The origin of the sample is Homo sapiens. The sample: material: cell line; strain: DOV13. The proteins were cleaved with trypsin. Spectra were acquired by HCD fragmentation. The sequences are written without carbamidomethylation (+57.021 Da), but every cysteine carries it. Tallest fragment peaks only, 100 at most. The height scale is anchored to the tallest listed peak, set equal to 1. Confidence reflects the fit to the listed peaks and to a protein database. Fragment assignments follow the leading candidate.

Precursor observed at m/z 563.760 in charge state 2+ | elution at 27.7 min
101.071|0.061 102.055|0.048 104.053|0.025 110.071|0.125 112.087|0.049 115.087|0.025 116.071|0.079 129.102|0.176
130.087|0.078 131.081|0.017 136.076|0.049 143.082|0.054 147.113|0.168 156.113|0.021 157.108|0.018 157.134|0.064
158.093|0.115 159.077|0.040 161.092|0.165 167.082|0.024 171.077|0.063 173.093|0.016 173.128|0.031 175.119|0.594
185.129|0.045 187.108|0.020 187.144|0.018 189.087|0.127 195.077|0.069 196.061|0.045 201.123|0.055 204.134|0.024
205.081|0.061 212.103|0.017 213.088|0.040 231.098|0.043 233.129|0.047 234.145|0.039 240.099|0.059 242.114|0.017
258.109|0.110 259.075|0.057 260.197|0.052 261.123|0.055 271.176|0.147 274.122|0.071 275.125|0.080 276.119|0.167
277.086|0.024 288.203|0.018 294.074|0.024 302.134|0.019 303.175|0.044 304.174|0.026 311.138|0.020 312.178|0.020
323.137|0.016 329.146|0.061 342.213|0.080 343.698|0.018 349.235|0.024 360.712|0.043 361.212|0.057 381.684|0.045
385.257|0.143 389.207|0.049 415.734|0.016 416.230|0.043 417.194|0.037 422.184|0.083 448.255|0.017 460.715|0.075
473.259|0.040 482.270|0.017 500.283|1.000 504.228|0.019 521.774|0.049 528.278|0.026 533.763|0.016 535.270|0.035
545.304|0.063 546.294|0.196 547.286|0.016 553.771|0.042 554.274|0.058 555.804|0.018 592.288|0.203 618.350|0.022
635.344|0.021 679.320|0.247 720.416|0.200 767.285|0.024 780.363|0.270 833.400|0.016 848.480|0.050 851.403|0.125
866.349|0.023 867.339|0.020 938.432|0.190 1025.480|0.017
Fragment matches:
175.119,y1+
780.363,y7+
679.320,y6+
592.288,y5+
938.432,y9+
276.119,b3+
161.092,a2+
189.087,b2+
851.403,y8+
158.093,y1-NH3+
258.109,b3-H2O+
422.184,y3+
460.715,y9-H2O++
171.077,b2-H2O+
329.146,b4-H2O+
112.087,Imm-R-NH3
381.684,y7-H2O++
417.194,y8-H2O++
535.270,y4+
504.228,y10-H2O++
157.108,y1-H2O+
1025.480,y10+
833.400,y8-H2O+
What it could be: {"TSSATSGLSCR": "99%"}
Mods: only the fixed ones | Calculated monoisotopic mass: 1125.5084 Da | Share of listed intensity explained: 37% | Backbone bonds with an ion: 9 of 10 | Protein match: Cilia- and flagella-associated protein 97 (CFAP97, Q9P2B7)